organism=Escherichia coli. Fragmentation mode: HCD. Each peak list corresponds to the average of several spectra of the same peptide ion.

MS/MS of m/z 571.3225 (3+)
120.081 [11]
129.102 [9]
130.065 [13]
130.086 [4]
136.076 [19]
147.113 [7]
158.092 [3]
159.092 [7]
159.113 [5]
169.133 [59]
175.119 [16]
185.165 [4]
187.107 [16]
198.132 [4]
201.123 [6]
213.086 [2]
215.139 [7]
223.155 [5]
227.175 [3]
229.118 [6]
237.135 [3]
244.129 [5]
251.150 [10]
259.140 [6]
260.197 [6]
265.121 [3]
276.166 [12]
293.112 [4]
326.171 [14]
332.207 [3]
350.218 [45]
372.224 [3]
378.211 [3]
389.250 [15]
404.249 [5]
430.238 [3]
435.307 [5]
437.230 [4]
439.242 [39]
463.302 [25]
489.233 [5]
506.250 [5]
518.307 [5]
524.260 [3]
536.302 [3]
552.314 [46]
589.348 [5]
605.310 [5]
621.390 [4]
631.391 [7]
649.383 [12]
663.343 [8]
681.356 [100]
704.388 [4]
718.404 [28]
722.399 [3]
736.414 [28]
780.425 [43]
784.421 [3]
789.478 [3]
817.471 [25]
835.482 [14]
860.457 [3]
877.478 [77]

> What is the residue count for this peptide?
14 residues long.

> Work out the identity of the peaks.
175.12 -> y1 +R; 276.17 -> y2 +T; 389.25 -> y3 +L; 552.31 -> y4 +Y; 681.36 -> y5 +E; 780.43 -> y6 +V; 877.48 -> y7 +P; 439.24 -> y7++; 350.22 -> b3 +LVH; 463.30 -> b4 +I; 649.38 -> b5 +W; 736.41 -> b6 +S; 835.48 -> b7 +V; 158.09 -> y1-NH3; 259.14 -> y2-NH3; 372.22 -> y3-NH3; 663.34 -> y5-H2O; 860.46 -> y7-NH3; 430.24 -> y7-H2O++; 332.21 -> b3-H2O; 718.40 -> b6-H2O; 817.47 -> b7-H2O; 185.17 -> a2; 435.31 -> a4; 621.39 -> a5; 159.11 -> int(SV-CO); 187.11 -> int(SV); 201.12 -> int(VE-CO); 215.14 -> int(LT); 223.16 -> int(HI-CO); 229.12 -> int(VE); 237.14 -> int(VH); 251.15 -> int(HI); 265.12 -> int(EY-CO); 293.11 -> int(EY); 326.17 -> int(PVE); 437.23 -> int(HIW); 489.23 -> int(PVEY); 524.26 -> int(HIWS); 536.30 -> int(VHIW); 136.08 -> Y immonium; 159.09 -> W immonium

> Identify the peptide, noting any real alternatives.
{"LVHIWSVPVEYLTR": 0.99}

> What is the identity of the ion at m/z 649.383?
The peak at m/z 649.383 is assigned to b5, which represents the first 5 residues (LVHIW), charge 1+.

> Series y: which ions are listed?
y1, y2, y3, y4, y5, y6 and y7.